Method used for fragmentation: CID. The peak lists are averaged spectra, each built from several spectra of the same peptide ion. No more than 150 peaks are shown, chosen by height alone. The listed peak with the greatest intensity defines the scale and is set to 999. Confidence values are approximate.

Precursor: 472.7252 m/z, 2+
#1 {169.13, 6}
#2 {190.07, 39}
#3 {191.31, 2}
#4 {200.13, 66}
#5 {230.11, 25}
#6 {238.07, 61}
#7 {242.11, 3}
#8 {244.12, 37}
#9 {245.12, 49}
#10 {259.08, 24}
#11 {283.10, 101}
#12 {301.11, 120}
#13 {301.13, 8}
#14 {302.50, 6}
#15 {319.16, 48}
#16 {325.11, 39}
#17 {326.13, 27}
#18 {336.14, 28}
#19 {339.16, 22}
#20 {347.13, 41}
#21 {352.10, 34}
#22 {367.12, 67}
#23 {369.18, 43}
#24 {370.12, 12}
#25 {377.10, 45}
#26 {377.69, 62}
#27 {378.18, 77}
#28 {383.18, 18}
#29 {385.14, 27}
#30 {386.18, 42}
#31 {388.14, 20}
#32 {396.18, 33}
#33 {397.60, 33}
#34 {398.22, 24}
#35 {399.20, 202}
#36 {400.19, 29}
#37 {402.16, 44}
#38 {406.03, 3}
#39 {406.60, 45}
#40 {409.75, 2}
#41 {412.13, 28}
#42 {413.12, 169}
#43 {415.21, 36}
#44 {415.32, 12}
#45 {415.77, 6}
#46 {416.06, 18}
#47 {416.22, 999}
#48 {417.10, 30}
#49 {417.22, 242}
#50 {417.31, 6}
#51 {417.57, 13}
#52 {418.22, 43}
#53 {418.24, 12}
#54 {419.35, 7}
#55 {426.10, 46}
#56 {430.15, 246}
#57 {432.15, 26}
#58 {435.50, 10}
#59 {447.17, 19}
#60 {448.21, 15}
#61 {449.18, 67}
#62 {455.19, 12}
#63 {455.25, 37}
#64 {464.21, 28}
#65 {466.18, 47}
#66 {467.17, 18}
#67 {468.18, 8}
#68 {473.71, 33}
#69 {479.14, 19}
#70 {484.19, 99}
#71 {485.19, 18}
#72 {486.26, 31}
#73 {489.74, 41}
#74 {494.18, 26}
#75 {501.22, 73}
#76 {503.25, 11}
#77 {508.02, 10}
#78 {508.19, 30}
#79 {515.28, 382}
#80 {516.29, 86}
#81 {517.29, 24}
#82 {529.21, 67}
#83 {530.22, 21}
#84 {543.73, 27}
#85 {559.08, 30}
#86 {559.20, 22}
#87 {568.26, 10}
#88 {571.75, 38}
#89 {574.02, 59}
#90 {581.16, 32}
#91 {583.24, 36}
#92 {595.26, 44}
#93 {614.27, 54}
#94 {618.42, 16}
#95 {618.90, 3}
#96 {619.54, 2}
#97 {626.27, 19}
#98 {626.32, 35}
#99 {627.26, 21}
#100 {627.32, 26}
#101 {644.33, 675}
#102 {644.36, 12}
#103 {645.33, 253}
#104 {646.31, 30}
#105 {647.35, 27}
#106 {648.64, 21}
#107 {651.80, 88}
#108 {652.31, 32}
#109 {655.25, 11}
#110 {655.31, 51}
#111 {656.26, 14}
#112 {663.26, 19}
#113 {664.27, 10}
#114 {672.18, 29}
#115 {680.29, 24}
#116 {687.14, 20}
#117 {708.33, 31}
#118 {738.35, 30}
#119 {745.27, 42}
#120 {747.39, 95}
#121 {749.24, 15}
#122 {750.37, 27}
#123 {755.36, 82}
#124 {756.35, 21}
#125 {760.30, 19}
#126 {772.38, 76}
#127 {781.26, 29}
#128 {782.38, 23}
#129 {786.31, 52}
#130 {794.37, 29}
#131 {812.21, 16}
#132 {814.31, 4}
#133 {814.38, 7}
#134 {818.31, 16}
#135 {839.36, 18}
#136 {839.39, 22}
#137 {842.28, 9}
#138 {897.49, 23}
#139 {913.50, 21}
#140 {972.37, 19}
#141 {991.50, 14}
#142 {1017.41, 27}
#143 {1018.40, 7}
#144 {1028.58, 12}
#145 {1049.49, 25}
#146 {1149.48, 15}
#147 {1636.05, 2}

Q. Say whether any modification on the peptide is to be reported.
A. None to report.

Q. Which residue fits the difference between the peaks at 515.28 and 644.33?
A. Gap of 129.05 observed, consistent with residue mass 129.04 for glutamate (E).

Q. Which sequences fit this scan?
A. DGQEVPGSR
Confidence: secure, 99%

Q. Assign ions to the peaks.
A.
319.16  y3 +GSR
416.22  y4 +P
515.28  y5 +V
644.33  y6 +E
772.38  y7 +Q
415.21  y8 2+ +G
301.11  b3 +DGQ
430.15  b4 +E
529.21  b5 +V
626.27  b6 +P
245.12  y2-NH3
398.22  y4-H2O
399.20  y4-NH3
626.32  y6-H2O
627.32  y6-NH3
755.36  y7-NH3
377.69  y7-H2O 2+
378.18  y7-NH3 2+
283.10  b3-H2O
412.13  b4-H2O
413.12  b4-NH3
402.16  a4
501.22  a5
464.21  p-NH3 2+
242.11  internal PGS
417.22  y4 13C
418.22  y4 13C2
516.29  y5 13C
517.29  y5 13C2
530.22  b5 13C
645.33  y6 13C
756.35  y7-NH3 13C

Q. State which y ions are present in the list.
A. y3, y4, y5, y6, y7 and y8.

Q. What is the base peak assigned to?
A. m/z 416.22 = y4; the last 4 residues (PGSR), charge 1+.